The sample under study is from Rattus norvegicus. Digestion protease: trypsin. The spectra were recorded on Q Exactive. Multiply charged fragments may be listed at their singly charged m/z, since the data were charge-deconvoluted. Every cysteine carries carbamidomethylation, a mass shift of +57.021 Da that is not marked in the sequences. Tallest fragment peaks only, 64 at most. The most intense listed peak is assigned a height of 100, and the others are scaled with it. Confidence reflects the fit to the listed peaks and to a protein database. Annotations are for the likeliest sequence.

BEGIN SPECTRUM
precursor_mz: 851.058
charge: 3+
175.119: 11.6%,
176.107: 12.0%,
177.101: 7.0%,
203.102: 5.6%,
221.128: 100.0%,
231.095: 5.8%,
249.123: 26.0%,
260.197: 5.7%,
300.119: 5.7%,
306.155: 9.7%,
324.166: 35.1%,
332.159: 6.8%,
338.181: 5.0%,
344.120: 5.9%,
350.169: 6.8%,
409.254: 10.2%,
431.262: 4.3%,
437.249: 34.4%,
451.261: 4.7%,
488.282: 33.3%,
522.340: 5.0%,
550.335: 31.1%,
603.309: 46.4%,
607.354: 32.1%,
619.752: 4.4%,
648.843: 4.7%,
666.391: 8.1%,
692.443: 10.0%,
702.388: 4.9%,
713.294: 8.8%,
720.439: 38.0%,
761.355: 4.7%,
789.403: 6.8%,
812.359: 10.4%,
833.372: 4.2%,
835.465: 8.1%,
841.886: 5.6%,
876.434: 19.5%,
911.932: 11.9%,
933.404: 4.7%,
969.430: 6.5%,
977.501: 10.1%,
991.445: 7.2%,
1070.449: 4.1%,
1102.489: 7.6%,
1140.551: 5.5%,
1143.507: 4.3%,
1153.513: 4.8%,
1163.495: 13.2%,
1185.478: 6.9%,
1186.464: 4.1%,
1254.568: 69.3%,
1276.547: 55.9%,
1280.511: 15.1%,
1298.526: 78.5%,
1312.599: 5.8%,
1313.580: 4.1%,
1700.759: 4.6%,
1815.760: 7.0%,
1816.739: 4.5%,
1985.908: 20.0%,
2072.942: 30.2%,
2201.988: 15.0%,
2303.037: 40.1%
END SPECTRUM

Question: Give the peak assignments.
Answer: 260.197 [y2] | 431.262 [y4] | 488.282 [y5] | 603.309 [y6] | 789.403 [y8] | 876.434 [y9] | 1140.551 [y11] | 1312.599 [y13] | 911.932 [y18++] | 1985.908 [y19] | 2072.942 [y20] | 2201.988 [y21] | 2303.037 [y22] | 249.123 [b2] | 350.169 [b3] | 1143.507 [y22-NH3++] | 332.159 [b3-H2O] | 221.128 [a2] | 344.120 [internal N[+0.9840]GGN]

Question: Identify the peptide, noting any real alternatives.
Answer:
1. TFTESYAARPDGDYTSSVN[+0.9840]GGNIK [high, 99%]